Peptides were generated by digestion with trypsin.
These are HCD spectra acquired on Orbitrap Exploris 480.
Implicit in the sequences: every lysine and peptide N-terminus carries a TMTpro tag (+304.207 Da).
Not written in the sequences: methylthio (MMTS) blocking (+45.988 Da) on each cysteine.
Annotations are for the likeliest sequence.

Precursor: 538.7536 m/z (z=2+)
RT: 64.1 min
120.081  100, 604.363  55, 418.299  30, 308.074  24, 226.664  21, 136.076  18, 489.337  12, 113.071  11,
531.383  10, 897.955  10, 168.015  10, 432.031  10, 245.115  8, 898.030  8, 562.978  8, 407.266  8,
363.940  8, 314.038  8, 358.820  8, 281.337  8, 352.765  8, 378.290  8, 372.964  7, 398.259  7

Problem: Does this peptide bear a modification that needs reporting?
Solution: No.

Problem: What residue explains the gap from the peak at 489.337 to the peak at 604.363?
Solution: For a gap of 115.026, the match is aspartate (D), with residue mass 115.027.

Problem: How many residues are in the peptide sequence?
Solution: The peptide has 7 residues.

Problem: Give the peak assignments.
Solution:
- 168.015: y1 +C
- 418.299: b1 +L
- 489.337: b2 +A
- 604.363: b3 +D
- 308.074: y3-H2O
- 120.081: F immonium

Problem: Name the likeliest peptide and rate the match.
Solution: LADFGTC (prob. 90%)